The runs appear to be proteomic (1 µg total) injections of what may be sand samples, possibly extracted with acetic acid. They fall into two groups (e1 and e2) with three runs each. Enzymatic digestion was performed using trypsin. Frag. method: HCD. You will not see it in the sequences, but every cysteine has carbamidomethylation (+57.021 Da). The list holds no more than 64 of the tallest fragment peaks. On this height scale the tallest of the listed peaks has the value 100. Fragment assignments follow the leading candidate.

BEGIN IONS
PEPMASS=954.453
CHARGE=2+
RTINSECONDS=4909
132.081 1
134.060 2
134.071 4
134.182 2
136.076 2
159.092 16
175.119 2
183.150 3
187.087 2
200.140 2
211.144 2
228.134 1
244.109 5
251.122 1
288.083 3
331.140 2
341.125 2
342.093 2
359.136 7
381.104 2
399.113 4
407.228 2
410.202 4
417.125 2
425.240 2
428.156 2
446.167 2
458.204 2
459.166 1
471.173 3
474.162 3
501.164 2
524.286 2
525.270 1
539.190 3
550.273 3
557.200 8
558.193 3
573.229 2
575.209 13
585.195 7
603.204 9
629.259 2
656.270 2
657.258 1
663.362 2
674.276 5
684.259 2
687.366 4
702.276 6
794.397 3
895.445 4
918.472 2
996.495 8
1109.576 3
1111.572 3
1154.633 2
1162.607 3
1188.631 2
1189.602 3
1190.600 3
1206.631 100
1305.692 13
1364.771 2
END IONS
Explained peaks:
y10	1206.631
immonium W	159.092
a5	575.209
y11	1305.692
b5	603.204
y8	996.495
internal DGW	359.136
b5-H2O	585.195
b6	702.276
internal GW	244.109
a6	674.276
b4-H2O	399.113
y7	895.445
internal DDGW	474.162
y10-NH3 iso1	1190.600
y6	794.397
internal PI-CO	183.150
y10-NH3	1189.602
y9	1109.576
internal DDG	288.083
y4	550.273
b3-H2O	342.093
y1	175.119
b4	417.125
b6-H2O	684.259
y5	663.362
internal DGWV	458.204
internal LN-CO	200.140
internal PI	211.144
internal LN	228.134
Interpretation: EDDGWVPITTMLNFNR (confidence 0.99)
Modifications: none; Intensity explained: 75%; Backbone bonds with an ion: 10 of 15; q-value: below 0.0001; Neutral mass: 1906.891 Da